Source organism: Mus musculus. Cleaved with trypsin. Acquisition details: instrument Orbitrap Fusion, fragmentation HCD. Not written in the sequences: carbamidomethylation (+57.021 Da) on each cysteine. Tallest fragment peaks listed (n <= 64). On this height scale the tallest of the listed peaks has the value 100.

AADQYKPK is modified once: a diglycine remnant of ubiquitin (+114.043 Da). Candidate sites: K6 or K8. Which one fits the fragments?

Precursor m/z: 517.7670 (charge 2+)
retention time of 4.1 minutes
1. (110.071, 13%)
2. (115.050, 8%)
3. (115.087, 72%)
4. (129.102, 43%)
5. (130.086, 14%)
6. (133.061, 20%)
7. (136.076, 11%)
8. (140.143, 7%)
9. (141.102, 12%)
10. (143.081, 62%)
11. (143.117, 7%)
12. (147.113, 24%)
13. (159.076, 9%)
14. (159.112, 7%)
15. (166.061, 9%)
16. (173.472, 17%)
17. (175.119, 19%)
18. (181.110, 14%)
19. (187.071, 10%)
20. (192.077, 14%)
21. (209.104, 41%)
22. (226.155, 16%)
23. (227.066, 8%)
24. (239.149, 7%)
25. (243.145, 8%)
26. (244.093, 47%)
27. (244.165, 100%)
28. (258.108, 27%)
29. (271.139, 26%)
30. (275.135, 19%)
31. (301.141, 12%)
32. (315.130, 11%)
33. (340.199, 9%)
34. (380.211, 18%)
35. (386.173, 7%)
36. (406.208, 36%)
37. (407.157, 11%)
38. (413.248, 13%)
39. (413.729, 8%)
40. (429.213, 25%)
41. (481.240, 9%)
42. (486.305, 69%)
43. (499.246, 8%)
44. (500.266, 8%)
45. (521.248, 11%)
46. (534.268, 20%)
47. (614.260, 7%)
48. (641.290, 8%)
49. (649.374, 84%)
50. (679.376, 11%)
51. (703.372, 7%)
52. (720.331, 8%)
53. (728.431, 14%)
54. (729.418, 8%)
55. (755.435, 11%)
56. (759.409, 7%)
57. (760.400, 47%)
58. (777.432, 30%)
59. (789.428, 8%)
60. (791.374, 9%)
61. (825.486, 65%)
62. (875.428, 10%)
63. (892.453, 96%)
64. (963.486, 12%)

A fit to y1 at 147.113, y2 at 244.165 and b6 at 791.374 is obtained with K6 and not with K8. The modification is placed on K6, which gives AADQYK(+114.04)PK.

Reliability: 99%
Ion assignments: 115.09 = a2 | 129.10 = y1-18 | 130.09 = y1-17 | 136.08 = immonium Y | 143.08 = b2 | 147.11 = y1 | 159.08 = int. AD-28 | 187.07 = int. AD | 226.16 = y2-18 | 244.09 = int. DQ | 244.17 = y2 | 258.11 = b3 | 315.13 = int. ADQ | 340.20 = int. K(+114.04)P | 386.17 = b4 | 406.21 = int. YK(+114.04) | 407.16 = int. DQY | 486.31 = y3 | 534.27 = int. QYK(+114.04) | 649.37 = y4 | 760.40 = y5-17 | 777.43 = y5 | 791.37 = b6 | 875.43 = y6-17 | 892.45 = y6 | 963.49 = y7